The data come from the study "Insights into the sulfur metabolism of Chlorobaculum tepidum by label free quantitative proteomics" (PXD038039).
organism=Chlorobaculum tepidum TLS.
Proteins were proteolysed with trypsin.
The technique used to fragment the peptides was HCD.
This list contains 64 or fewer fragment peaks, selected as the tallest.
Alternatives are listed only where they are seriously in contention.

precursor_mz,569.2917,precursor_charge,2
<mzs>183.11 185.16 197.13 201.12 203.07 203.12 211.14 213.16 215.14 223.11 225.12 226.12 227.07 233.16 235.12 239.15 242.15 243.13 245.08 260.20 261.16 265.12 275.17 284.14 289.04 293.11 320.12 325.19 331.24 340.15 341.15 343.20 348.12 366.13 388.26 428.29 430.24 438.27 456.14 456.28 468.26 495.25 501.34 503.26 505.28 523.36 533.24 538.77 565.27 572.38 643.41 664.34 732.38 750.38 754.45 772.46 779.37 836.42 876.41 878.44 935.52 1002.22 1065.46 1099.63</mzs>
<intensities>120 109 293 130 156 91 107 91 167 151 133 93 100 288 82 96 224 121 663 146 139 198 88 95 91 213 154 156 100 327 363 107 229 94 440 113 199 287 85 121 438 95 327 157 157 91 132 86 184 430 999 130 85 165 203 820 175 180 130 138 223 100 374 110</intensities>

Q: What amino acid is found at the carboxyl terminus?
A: K = lysine.

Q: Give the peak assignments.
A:
643.41 → y7
772.46 → y8
388.26 → y4
572.38 → y6
501.34 → y5
348.12 → b3-H2O
242.15 → int(ALG)
935.52 → y9
754.45 → y8-H2O
203.07 → b2
260.20 → y2
331.24 → y3
366.13 → b3

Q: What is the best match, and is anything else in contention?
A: DSYEAALGALK
Posterior probability: 99%

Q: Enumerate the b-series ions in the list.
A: b2 and b3.

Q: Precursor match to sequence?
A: The mass error is -2.2 ppm, as the calculated m/z is 569.2930.

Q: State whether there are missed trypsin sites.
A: Zero.

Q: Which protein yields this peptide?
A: Homoserine O-acetyltransferase (metXA, Q8KES7), residues 281 to 291.